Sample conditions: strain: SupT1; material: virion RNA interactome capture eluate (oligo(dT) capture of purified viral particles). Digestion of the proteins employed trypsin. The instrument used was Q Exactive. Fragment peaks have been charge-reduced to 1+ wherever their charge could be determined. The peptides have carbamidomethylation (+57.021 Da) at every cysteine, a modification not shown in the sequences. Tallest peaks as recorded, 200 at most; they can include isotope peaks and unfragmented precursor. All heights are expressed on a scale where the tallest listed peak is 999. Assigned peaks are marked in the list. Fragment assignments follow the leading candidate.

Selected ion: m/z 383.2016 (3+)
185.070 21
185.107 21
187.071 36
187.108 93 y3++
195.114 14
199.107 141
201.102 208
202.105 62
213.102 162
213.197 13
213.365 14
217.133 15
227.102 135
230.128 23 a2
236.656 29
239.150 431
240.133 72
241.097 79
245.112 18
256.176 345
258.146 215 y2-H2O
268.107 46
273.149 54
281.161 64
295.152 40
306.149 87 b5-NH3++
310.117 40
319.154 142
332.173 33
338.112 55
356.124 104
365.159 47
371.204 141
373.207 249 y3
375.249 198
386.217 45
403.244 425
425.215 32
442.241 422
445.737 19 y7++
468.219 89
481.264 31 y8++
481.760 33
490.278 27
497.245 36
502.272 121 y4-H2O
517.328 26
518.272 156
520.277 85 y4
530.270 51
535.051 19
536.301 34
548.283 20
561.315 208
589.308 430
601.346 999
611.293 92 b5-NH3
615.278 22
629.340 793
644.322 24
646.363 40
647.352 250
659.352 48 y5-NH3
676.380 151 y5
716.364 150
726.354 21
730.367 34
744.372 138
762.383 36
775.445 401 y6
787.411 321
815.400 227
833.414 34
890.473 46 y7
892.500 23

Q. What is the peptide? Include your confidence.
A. WADVRFPEK
Posterior probability: 0.99

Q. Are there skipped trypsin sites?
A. Number missed: 1, directly after R5.

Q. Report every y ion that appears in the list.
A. y3, y4, y5, y6, y7 and y8.